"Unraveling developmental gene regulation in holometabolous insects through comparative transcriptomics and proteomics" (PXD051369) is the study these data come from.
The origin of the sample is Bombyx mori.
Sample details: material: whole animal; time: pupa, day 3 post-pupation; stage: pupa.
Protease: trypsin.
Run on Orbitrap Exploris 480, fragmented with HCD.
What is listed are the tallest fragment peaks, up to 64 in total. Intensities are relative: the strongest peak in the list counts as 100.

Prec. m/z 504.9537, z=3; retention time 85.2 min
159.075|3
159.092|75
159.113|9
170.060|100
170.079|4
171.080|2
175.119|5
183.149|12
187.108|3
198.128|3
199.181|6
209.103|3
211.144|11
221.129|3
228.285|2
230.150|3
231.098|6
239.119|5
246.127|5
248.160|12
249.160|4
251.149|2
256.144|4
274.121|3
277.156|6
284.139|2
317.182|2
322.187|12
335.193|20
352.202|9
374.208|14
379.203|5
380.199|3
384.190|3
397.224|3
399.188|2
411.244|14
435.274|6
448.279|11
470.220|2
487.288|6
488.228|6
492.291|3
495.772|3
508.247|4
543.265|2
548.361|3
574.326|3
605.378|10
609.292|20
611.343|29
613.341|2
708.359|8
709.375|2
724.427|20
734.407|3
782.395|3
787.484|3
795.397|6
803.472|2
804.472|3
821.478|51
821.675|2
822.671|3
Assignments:
248.160  y2 +TK
379.203  y3 +M
508.247  y4 +E
609.292  y5 +T
708.359  y6 +V
795.397  y7 +S
322.187  b3 +IAH
435.274  b4 +L
548.361  b5 +L
605.378  b6 +G
230.150  y2-H2O
787.484  b8-H2O
Putative IDs:
1. IAHLLGLSVTEMTK [firm]
Modifications: none | Formula: C67H117N17O20S | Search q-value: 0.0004 | Neutral mass: 1511.839 Da
Another precursor seems to contribute: WPLYLSTK [z=2] - b2 284.139, y3 335.193, b3 397.224, y4 448.279, y5 611.343, y6 724.427, y7 821.478